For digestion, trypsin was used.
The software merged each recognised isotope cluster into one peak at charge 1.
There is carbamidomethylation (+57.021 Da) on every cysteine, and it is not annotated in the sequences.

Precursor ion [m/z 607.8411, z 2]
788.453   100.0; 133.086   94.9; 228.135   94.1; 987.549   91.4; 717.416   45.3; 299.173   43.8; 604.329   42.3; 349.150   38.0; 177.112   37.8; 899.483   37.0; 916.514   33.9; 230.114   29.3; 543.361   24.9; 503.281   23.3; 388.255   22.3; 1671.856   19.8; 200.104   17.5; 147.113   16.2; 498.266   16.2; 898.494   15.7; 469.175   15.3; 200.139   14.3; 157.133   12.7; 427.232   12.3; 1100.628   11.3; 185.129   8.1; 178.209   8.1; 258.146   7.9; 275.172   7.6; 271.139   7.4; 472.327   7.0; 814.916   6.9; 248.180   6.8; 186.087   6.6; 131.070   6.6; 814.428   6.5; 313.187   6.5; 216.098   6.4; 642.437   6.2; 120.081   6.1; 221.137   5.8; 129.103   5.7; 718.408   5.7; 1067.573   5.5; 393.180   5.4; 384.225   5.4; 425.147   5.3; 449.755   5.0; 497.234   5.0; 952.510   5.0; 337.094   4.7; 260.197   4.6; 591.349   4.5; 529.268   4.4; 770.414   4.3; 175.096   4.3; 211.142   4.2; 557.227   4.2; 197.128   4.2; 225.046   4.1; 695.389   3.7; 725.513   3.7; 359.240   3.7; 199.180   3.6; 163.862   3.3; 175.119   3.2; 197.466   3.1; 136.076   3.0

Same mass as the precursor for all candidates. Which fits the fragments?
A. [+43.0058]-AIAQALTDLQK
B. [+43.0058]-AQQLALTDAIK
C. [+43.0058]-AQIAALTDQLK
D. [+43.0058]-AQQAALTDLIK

Selected: A, [+43.0058]-AIAQALTDLQK.

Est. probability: 90%
Fragment assignments:
ion	m/z
y1-H2O	129.10
y1	147.11
int IA-CO	157.13
int IA	185.13
int AQ	200.10
a2	200.14
b2	228.14
y2-NH3	258.15
int AQA	271.14
y2	275.17
b3	299.17
int IAQ	313.19
int IAQA	384.23
y3	388.26
b4	427.23
y8-H2O++	449.76
b5	498.27
y4	503.28
y5	604.33
y6	717.42
y7	788.45
y8-H2O	898.49
y8-NH3	899.48
y8	916.51
y9	987.55
y10	1100.63